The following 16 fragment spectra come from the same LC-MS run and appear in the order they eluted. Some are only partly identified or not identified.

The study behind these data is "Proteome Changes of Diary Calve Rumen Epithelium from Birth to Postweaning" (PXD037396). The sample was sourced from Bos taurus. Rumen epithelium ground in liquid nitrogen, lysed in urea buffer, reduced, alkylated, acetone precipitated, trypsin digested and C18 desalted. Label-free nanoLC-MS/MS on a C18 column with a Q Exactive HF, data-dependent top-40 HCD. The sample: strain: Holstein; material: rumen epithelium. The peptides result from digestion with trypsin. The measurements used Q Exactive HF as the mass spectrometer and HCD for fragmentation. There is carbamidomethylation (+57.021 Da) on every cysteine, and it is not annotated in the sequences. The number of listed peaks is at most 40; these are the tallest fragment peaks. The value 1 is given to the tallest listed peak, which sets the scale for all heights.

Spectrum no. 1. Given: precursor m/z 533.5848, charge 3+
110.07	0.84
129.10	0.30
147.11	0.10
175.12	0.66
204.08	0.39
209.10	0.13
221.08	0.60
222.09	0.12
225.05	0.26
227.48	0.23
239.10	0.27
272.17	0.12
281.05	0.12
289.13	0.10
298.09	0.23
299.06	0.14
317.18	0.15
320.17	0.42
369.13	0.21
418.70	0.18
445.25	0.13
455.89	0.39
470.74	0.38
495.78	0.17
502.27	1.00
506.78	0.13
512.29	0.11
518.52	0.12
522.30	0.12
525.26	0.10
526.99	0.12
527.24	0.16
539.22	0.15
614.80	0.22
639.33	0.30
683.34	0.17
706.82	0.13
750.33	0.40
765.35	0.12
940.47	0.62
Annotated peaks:
y1: 175.12
y4: 445.25
y5: 502.27
y6: 639.33
y6 2+: 320.17
y9: 940.47
y9 2+: 470.74
y11 2+: 614.80
y12 2+: 683.34
y12 3+: 455.89
b3: 369.13
b9-H2O 2+: 539.22
a2: 204.08
p-NH3 3+: 527.24
internal-AH: 209.10
internal-HC: 298.09
imm H: 110.07
Putative IDs: {"CAHCKPGFHGQAAR isolated at M+2": 0.99}

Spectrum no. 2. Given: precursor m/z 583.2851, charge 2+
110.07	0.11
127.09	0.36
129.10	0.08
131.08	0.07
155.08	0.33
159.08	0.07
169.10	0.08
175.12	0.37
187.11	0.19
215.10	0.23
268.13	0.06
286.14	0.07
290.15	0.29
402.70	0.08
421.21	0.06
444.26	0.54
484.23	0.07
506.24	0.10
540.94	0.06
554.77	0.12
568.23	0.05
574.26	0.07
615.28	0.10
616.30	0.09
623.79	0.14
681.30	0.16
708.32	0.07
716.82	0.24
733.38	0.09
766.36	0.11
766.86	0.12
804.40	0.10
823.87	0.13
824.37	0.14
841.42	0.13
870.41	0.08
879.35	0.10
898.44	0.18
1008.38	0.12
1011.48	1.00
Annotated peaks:
y1: 175.12
y4: 444.26
y6: 616.30
y8: 841.42
y8 2+: 421.21
y9: 898.44
y10: 1011.48
y10 2+: 506.24
y11 2+: 554.77
b2: 155.08
b3: 268.13
a2: 127.09
internal-P[Oxidation]GPQGD: 568.23
Putative IDs: {"GPP[Oxidation]GPQGDP[Oxidation]GVR": 0.75}

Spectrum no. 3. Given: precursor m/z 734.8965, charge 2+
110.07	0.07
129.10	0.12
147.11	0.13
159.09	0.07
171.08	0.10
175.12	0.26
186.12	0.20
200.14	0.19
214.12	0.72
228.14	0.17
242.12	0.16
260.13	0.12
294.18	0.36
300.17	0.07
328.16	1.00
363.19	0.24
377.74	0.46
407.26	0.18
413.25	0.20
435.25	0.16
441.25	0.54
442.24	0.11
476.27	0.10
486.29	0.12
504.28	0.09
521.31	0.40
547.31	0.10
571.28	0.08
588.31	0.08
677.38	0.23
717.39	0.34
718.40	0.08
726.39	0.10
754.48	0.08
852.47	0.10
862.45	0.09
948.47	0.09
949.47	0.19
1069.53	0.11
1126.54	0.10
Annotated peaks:
y1: 175.12
y7 2+: 377.74
y8 2+: 435.25
y13 2+: 677.38
y8-NH3: 852.47
y9-NH3 2+: 476.27
p-NH3 2+: 726.39
Putative IDs: {"DGSLQVN[Deamidated]GGRPVLR": 0.75}

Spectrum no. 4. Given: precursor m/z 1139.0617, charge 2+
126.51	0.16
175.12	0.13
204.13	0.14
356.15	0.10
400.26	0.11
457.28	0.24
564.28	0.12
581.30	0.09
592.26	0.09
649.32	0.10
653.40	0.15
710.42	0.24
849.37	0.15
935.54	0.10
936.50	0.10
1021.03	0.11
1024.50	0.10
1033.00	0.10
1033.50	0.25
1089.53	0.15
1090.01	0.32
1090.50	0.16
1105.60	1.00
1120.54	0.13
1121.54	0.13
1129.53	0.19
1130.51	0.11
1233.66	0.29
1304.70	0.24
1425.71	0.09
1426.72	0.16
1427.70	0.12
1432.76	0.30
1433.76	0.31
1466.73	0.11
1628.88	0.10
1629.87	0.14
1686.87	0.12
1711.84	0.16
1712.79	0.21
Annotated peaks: nothing assigned
Putative IDs: unassigned

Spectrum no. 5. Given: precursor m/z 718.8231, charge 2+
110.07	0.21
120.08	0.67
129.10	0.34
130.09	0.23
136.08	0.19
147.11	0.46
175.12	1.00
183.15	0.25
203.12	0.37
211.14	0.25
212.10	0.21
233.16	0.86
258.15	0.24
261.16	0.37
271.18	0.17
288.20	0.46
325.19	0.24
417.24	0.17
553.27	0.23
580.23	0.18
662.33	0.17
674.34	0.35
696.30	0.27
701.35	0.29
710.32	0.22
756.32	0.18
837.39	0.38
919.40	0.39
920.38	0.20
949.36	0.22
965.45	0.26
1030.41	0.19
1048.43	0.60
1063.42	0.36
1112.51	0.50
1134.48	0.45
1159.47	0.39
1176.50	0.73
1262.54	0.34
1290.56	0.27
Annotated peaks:
y1: 147.11
y6: 756.32
y7: 919.40
y8: 1048.43
y9: 1176.50
b2: 261.16
b7: 949.36
b8: 1063.42
b10: 1290.56
y1-H2O: 129.10
y1-NH3: 130.09
y2-NH3: 258.15
y8-H2O: 1030.41
y9-NH3: 1159.47
y9-NH3 2+: 580.23
a2: 233.16
p-NH3 2+: 710.32
imm F: 120.08
imm Y: 136.08
Putative IDs: {"FLQEYMDNVQK with a sodium ion in place of a proton (+21.982 Da); the site is not settled": 0.90}

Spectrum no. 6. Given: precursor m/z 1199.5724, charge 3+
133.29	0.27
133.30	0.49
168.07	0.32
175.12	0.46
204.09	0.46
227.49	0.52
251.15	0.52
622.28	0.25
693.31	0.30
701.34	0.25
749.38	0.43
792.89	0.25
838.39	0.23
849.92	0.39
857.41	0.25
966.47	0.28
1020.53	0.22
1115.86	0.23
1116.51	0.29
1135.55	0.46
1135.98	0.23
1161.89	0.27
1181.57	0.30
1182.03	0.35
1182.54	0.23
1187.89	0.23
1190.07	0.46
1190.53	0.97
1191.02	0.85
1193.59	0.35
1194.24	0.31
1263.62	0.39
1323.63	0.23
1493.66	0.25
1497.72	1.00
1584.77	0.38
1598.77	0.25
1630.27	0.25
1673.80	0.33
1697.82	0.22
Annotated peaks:
y1: 175.12
y6: 622.28
y7: 693.31
y10: 1020.53
y12: 1263.62
y14: 1497.72
y14 2+: 749.38
y15: 1584.77
y15 2+: 792.89
y28 2+: 1630.27
y29 2+: 1673.80
y30 3+: 1161.89
b2: 251.15
b7: 838.39
b8: 966.47
b11: 1323.63
b13: 1598.77
b14: 1697.82
p-H2O 3+: 1193.59
Putative IDs: {"LHSFESHKDEIFQVQ[Deamidated]WSPHNETILASSGTDR": 0.35, "LHSFESHKDEIFQVQWSPHNETILASSGTDR isolated at M+1": 0.25, "LHSFESHKDEIFQ[Deamidated]VQWSPHNETILASSGTDR": 0.20}

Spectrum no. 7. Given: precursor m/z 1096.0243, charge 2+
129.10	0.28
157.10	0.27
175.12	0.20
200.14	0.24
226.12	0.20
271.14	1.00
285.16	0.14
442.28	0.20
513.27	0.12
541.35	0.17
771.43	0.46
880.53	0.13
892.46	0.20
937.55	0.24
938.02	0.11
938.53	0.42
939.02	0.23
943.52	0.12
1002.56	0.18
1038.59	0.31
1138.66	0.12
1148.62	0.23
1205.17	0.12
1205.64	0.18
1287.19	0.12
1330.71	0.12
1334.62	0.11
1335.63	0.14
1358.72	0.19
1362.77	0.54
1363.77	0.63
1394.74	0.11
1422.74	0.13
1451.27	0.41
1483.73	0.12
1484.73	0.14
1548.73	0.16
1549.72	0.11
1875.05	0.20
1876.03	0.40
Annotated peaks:
y1: 175.12
y7: 771.43
y9: 943.52
y12: 1334.62
y12 isotope: 1335.63
Putative IDs: {"QMVGQVN[Deamidated]VEM[Oxidation]DATPGIDLTR": 0.75}

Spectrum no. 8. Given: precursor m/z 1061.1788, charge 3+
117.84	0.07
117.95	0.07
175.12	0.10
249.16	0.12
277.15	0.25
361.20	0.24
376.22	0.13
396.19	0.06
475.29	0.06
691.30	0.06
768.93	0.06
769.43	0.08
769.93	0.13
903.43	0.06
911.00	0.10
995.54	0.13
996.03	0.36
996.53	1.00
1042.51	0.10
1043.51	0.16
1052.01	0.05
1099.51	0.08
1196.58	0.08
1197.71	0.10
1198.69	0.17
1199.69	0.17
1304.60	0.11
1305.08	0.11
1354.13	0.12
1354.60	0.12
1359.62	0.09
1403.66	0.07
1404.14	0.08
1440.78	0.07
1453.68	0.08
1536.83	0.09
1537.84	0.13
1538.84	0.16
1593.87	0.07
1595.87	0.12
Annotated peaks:
y13 2+: 691.30
y20 2+: 1099.51
y24 2+: 1304.60
y25 2+: 1354.13
y26 2+: 1403.66
b2: 277.15
b3: 376.22
b4: 475.29
a2: 249.16
Putative IDs: {"YLVVVTDGHPLEGYKEPCGGLEDAVNEAK with a sodium ion in place of a proton (+21.982 Da); the site is not settled": 0.40}

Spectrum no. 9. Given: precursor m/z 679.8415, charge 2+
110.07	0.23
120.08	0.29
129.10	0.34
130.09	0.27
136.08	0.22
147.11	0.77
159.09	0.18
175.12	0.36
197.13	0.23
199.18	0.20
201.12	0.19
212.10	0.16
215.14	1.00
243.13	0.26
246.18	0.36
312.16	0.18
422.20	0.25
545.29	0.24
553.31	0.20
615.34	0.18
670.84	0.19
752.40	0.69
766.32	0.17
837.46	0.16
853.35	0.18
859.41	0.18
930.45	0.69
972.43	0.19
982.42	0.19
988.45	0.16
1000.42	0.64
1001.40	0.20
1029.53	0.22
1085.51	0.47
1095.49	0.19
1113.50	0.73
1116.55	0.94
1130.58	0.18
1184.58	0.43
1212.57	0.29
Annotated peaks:
y1: 147.11
y2: 246.18
y7: 859.41
y8: 930.45
y9: 1029.53
y10: 1116.55
b2: 243.13
b7: 766.32
b8: 853.35
b9: 1000.42
b10: 1113.50
b11: 1212.57
y1-H2O: 129.10
y1-NH3: 130.09
b3-H2O: 312.16
b9-H2O: 982.42
b10-H2O: 1095.49
a2: 215.14
a9: 972.43
a10: 1085.51
a11: 1184.58
p-H2O 2+: 670.84
internal-LS: 201.12
imm F: 120.08
Putative IDs: {"ELSVAEDSFLVK and a sodium ion in place of a proton (+21.982 Da), position not fixed by the fragments": 0.90}

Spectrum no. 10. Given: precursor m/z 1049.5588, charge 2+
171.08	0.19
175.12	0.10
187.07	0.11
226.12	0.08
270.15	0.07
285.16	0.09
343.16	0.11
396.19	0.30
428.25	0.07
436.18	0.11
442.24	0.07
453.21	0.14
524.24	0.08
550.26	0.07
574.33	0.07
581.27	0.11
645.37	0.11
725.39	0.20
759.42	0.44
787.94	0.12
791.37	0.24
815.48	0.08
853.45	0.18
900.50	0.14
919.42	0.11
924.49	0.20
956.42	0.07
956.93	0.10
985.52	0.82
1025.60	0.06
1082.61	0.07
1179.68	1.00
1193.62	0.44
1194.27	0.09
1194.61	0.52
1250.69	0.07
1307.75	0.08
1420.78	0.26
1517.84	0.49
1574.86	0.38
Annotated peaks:
y1: 175.12
y6: 574.33
y7: 645.37
y9: 815.48
y11: 1025.60
y12: 1082.61
y13: 1179.68
y15: 1307.75
y16: 1420.78
y17: 1517.84
y17 2+: 759.42
y18: 1574.86
y18 2+: 787.94
y20 2+: 900.50
y22 2+: 985.52
b5: 396.19
b6: 524.24
b7: 581.27
b9: 791.37
b11: 919.42
internal-P[Oxidation]G: 171.08
internal-PQ: 226.12
internal-P[Oxidation]GPQG: 453.21
internal-P[Oxidation]GPQGP: 550.26
Putative IDs: {"GAP[Oxidation]GPQGPP[Oxidation]GAPGPLGIAGLTGAR": 0.70}

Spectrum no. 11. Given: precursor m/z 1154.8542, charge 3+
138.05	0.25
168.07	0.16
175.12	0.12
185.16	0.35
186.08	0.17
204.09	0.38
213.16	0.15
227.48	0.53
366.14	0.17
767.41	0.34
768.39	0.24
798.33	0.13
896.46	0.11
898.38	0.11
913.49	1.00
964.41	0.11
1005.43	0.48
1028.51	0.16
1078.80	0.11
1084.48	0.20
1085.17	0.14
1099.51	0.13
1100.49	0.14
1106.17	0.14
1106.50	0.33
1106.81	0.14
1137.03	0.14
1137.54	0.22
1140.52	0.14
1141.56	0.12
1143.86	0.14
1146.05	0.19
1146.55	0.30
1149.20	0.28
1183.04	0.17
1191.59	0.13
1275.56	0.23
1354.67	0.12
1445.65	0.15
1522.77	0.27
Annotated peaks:
y8: 913.49
y9: 1028.51
y10: 1191.59
y11: 1354.67
b2: 213.16
b10: 1099.51
b14 2+: 798.33
b16 2+: 898.38
b18 2+: 1005.43
b22 2+: 1275.56
y8-NH3: 896.46
a2: 185.16
p-NH3 3+: 1149.20
Putative IDs: {"VITNFNSAHDTDQNLSVDVYYDPLGRPMDK and a calcium ion in place of two protons (+37.947 Da), position not fixed by the fragments": 0.40}

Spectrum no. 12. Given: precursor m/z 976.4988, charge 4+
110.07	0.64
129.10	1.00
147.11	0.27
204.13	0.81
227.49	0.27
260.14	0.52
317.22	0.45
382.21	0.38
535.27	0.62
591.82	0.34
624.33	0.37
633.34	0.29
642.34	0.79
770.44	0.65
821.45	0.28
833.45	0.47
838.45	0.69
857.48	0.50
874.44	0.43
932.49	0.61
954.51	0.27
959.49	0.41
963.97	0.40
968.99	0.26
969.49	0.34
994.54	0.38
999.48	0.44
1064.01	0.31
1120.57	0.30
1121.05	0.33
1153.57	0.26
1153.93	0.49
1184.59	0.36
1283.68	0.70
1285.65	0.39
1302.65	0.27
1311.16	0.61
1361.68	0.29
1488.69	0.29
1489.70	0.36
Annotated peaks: nothing assigned
Putative IDs: no peptide assigned

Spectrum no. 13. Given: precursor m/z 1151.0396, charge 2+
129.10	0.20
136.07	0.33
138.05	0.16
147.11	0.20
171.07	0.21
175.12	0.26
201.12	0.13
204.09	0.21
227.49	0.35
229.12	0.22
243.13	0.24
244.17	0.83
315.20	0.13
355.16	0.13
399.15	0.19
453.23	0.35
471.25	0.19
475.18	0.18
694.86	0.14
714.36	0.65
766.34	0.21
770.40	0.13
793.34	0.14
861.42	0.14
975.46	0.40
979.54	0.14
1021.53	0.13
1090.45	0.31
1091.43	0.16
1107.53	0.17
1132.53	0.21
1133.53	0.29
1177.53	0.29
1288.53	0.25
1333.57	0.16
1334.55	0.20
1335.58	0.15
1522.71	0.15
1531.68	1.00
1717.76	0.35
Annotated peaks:
y1: 147.11
y2: 244.17
y3: 315.20
y7: 714.36
y8: 861.42
y10: 975.46
y12: 1177.53
y15: 1531.68
y15 2+: 766.34
y17: 1717.76
b2: 243.13
b4: 471.25
b7: 770.40
y1-H2O: 129.10
b4-H2O: 453.23
b10-NH3: 1107.53
internal-LD-CO: 201.12
internal-LD: 229.12
Putative IDs: {"ELLDLGEPEQSN[Deamidated]GGFPCAAAPK": 0.98}

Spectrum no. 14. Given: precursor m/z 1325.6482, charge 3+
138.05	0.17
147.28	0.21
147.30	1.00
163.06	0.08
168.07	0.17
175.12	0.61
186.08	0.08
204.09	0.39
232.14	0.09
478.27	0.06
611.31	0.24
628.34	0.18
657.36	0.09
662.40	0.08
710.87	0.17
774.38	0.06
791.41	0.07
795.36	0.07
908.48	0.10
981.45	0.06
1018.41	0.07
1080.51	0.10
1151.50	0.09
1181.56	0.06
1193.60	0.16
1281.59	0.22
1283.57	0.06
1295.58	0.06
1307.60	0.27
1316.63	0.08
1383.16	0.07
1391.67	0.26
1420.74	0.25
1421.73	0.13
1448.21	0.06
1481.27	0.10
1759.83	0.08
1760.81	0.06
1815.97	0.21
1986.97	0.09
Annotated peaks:
y1: 175.12
y2: 232.14
y25 2+: 1391.67
y26 2+: 1448.21
b8: 795.36
b10: 1080.51
b11: 1193.60
y25-NH3 2+: 1383.16
Putative IDs: {"LN[Deamidated]GSEVGHWVLPPAQDQPLVEANHLLHESDTDKDGR": 0.55}

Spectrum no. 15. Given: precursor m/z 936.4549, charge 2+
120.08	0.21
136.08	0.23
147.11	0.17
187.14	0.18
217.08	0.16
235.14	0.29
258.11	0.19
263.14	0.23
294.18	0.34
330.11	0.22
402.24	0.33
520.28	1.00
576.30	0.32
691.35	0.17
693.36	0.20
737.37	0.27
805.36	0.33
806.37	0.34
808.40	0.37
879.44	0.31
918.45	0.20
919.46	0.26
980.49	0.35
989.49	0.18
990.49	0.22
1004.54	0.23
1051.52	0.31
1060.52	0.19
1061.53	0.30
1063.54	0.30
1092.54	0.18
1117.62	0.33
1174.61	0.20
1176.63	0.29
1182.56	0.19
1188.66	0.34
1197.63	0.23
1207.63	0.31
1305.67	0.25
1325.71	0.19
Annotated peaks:
y1: 147.11
y2: 294.18
y4: 520.28
b2: 217.08
y11-H2O: 1305.67
b3-H2O: 330.11
imm F: 120.08
imm Y: 136.08
Putative IDs: {"DTMAEDDVVVYIPEFK isolated at M+1": 0.55}

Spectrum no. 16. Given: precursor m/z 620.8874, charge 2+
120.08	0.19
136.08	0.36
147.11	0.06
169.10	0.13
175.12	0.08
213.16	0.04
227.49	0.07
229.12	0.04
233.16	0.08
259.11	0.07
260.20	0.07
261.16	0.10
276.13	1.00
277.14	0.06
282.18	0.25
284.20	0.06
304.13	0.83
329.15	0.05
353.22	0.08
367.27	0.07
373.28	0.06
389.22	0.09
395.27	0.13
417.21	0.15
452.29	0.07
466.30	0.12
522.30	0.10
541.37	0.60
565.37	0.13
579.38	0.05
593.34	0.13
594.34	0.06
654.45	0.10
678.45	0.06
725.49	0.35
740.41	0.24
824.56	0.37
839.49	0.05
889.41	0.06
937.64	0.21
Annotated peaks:
y1: 147.11
y2: 260.20
y3: 373.28
y5: 541.37
y6: 654.45
y7: 725.49
y8: 824.56
y9: 937.64
b2: 304.13
b3: 417.21
a2: 276.13
a3: 389.22
internal-PA: 169.10
internal-ALP: 282.18
internal-LVA: 284.20
internal-ALPA: 353.22
internal-LPAL: 395.27
imm Y: 136.08
Putative IDs: {"[Delta:H(2)C(2)]-NYLVALPALLK": 0.85}